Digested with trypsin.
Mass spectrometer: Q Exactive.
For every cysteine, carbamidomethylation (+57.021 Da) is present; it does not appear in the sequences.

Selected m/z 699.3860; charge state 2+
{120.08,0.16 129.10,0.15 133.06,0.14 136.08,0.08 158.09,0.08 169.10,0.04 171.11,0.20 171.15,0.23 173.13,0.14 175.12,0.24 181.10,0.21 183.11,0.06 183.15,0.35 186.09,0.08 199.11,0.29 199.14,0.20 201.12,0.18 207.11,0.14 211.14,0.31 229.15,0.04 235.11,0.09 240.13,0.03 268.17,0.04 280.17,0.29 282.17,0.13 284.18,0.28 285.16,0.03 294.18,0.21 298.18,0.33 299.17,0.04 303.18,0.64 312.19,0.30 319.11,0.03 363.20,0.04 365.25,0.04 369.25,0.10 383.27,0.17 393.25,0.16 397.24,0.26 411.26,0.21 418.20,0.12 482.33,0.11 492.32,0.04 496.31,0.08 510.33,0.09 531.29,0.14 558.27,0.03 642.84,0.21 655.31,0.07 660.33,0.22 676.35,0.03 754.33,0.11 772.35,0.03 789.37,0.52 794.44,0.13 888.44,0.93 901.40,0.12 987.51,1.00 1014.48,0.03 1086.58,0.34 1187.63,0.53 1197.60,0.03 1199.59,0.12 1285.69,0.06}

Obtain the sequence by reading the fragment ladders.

Taking the precursor at m/z 699.3860 with its charge of 2+, we get a neutral mass of 1396.757 Da.

Beginning at water plus a proton (19.018), read the y ions from the C-terminus:
y1 175.12: +156.10 = R
y 303.18: +128.06 = a gap that fits Q, or A + G (order open)
y 418.20: +115.02 = D
y 531.29: +113.09 = L/I
y 660.33: +129.04 = E
y 789.37: +129.04 = E
y 888.44: +99.07 = V
y 987.51: +99.07 = V
y 1086.58: +99.07 = V
y 1187.63: +101.05 = T
What is left from the last y ion to MH+: 210.13 = a gap that fits L/I + P (order open)

b ions in order from the N-terminus, measured from a proton (1.007):
b2 211.14: +210.13 = a gap that fits L/I + P (order open)
b3 312.19: +101.05 = T
b4 411.26: +99.07 = V
b5 510.33: +99.07 = V

Combined: <210.13>TVVVEELD<128.06>R. These steps give only the mass of each gap. L = Leu or Ile.

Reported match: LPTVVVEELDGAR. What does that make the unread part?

210.13 = LP (calculated 210.137)
128.06 = GA (calculated 128.059)
Total: 1396.756 Da calculated, 1396.757 Da from the precursor.

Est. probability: 99%
Interpreted peaks:
y9 987.51
y8 888.44
y3 303.18
y11 1187.63
y7 789.37
a2 183.15
y10 1086.58
internal-PTV 298.18
b2 211.14
b3 312.19
internal-PTV-H2O 280.17
internal-PT 199.11
internal-PTVV 397.24
y1 175.12
internal-VV-CO 171.15
y6 660.33
b3-H2O 294.18
internal-PT-H2O 181.10
y12++ 642.84
b4 411.26
internal-VV 199.14
internal-PT-CO 171.11
internal-TV 201.12
a4 383.27
b4-H2O 393.25
y5 531.29
internal-TV-CO 173.13
y4 418.20
a5 482.33
b5 510.33
y1-NH3 158.09
internal-PTVVV 496.31
internal-TV-H2O 183.11
b5-H2O 492.32
y7-NH3 772.35